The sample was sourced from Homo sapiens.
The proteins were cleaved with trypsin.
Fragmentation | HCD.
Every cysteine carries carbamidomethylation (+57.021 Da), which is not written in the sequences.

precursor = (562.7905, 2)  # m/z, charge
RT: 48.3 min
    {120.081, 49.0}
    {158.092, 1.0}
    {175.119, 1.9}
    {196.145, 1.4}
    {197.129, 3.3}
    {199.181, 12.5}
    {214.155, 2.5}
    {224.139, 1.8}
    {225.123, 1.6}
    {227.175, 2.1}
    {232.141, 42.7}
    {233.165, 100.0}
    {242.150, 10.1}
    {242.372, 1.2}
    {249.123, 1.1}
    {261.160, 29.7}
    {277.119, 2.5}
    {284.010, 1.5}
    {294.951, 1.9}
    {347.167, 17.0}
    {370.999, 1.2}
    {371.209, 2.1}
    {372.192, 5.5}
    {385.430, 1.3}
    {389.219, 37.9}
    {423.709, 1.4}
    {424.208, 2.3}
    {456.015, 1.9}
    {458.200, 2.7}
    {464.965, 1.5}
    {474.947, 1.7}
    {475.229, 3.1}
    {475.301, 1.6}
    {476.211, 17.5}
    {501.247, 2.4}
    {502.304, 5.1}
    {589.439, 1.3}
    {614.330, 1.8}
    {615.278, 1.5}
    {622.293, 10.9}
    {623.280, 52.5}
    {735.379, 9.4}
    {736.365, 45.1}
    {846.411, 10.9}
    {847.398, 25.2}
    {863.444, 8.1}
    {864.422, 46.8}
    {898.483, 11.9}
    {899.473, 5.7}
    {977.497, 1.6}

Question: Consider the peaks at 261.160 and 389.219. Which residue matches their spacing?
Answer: Difference 128.059, in line with glutamine (Q) (residue mass 128.059).

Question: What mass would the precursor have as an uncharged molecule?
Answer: First m/z − 1.00728, then × 2: 1123.566 Da.

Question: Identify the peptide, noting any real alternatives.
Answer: FIQLFQ(deam)DGR
Confidence in the match: secure, 99%

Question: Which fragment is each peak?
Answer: Imm-F at 120.08, y1-NH3 at 158.09, y1 at 175.12, int IQ-CO at 214.16, y2 at 232.14, a2 at 233.17, int IQ at 242.15, int FQ(deam)-CO at 249.12, b2 at 261.16, int FQ(deam) at 277.12, y3 at 347.17, b3-H2O at 371.21, b3-NH3 at 372.19, b3 at 389.22, y7-H2O++ at 423.71, y4-H2O at 458.20, y4 at 476.21, b4 at 502.30, y5 at 623.28, y6 at 736.37, y7-H2O at 846.41, y7-NH3 at 847.40, y7 at 864.42

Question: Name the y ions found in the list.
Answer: y1, y2, y3, y4, y5, y6 and y7.

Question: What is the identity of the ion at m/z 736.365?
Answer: The ion observed at m/z 736.365 is y6. It represents the last 6 residues (LFQDGR), charge 1+.

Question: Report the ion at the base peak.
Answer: mz=233.165; ion=a2; description=the first 2 residues (FI), charge 1+, minus CO